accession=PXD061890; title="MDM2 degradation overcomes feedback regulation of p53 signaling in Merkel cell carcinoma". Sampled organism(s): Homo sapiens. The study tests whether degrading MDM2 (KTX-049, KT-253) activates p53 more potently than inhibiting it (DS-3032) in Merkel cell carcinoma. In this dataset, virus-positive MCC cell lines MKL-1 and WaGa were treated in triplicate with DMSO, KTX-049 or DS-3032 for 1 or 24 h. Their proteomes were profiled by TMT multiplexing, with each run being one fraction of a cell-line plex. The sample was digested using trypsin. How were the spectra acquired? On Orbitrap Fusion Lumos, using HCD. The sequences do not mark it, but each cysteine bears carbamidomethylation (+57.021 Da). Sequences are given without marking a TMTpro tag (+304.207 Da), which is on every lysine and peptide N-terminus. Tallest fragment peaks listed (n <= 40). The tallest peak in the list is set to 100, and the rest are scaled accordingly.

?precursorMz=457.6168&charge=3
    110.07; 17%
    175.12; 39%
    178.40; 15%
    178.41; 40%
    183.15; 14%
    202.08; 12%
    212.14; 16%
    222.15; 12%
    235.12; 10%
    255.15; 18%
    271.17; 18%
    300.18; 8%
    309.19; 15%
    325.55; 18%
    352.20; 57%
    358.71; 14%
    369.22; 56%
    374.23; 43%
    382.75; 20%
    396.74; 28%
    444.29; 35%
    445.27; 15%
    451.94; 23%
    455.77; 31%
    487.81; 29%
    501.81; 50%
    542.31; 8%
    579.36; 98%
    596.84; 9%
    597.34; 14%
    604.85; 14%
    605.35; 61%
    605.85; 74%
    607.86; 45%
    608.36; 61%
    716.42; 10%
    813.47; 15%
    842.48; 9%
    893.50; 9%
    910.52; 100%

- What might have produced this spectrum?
  1. RPPHPLPPR: 99%

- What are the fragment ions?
  y1+ (175.12), y3+ (369.22), y5+ (579.36), y6+ (716.42), y6++ (358.71), y7+ (813.47), y8+ (910.52), y8++ (455.77), b4++ (396.74), b5++ (445.27), b6++ (501.81), y2-NH3+ (255.15), y3-NH3+ (352.20), y8-NH3+ (893.50), b2-NH3++ (271.17), parent-NH3+++ (451.94), int. PH (235.12), int. PPHPL (542.31), immonium H (110.07)

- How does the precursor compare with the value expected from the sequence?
  Calculated m/z: 457.6162; error: +1.3 ppm.

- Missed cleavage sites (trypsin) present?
  No, none.